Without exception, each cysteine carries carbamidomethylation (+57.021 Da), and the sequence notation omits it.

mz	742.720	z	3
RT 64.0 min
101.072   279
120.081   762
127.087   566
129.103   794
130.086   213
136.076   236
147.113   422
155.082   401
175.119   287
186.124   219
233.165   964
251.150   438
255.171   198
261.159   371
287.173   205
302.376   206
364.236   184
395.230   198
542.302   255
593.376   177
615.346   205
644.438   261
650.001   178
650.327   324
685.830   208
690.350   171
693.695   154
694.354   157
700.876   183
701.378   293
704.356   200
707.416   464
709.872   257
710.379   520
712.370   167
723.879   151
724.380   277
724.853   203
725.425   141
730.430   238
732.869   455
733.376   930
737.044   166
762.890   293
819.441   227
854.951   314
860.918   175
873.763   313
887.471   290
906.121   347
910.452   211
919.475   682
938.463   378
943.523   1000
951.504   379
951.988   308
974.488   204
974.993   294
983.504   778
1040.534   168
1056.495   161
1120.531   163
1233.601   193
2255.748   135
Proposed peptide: FLQEALTM[Oxidation]RQFDHPHIVK (very high)
Molecular formula: C101H156N28O27S | Theoretical neutral mass: 2225.1415 Da | Explained intensity: 41% | Cleavages seen: 10 of 17 | Species: Homo sapiens | Precursor neutral mass: 2225.138 Da | Order taken from the database: M8-D12, P14-V17
Identified fragments:
  233.165 a2
  129.103 y1-H2O
  983.504 y16++
  120.081 imm(F)
  919.475 y15++
  147.113 y1
  951.504 y16-CH4SO++
  261.159 b2
  854.951 y14++
  974.993 y16-NH3++
  762.890 y12++
  887.471 y15-CH4SO++
  101.072 imm(Q)
  730.430 y6
  819.441 y13++
  130.086 y1-NH3
  910.452 y15-H2O++
  974.488 y16-H2O++
  593.376 y5
  1040.534 b17++
  712.370 y11++
  737.044 prec-NH3+++
  693.695 y17+++

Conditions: The sample derives from Homo sapiens. Conditions of this sample: material: cultured breast cancer cells. The digesting enzyme was trypsin. Fragmentation mode: HCD.